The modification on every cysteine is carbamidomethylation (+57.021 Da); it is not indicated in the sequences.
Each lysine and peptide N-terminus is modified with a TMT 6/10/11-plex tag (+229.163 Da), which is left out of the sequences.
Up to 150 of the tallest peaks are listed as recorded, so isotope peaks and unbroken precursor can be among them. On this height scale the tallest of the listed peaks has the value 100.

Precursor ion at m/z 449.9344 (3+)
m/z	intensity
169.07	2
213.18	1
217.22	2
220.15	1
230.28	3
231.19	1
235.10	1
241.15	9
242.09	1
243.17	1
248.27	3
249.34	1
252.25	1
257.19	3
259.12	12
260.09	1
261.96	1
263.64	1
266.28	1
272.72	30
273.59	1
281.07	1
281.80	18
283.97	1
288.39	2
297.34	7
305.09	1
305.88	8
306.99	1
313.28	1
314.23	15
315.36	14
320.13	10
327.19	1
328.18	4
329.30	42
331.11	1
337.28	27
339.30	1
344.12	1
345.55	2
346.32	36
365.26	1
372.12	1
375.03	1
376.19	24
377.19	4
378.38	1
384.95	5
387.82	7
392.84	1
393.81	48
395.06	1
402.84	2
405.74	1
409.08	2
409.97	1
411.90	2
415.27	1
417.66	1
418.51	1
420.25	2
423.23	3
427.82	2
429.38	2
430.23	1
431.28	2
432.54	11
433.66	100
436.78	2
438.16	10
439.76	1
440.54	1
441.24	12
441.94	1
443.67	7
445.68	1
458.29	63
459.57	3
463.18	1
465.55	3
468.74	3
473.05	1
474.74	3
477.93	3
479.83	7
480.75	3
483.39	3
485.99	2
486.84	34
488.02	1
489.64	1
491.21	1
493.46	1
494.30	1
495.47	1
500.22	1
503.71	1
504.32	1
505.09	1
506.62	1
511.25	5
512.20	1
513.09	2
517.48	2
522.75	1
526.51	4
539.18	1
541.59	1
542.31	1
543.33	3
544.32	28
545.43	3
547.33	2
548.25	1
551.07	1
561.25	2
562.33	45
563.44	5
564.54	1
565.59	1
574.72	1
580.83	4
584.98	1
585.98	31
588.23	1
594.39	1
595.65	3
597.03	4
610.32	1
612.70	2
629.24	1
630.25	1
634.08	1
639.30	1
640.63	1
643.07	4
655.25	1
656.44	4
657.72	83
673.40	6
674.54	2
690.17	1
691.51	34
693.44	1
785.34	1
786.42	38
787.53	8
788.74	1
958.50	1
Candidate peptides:
#1 VNTLEEGK (99%)
Modifications: only the fixed ones
Calculated monoisotopic mass: 1346.7811 Da
Explained intensity: 46%
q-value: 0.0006
Precursor neutral mass: 1346.781 Da
Peak assignments: 376.19 y1; 562.33 y3; 281.80 y3^2+; 691.51 y4; 346.32 y4^2+; 544.32 b3; 786.42 b5; 393.81 b5^2+; 458.29 b6^2+; 486.84 b7^2+; 337.28 y4-18^2+; 320.13 b4-18^2+; 329.30 b1 or b4^2+; 377.19 y1 13C; 563.44 y3 13C; 787.53 b5 13C

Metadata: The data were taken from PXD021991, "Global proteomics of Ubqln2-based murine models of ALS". The study covers Homo sapiens and Mus musculus. Experimental condition: material: hippocampus; tmt channels: Ubqln2 knockout and wild type littermates mixed; method: TMT10-plex SPS-MS3, Orbitrap Fusion; fraction: 2. Proteins were proteolysed with trypsin. Precursors were fragmented using CID. MS2 resolution: low (0.5 m/z tolerance).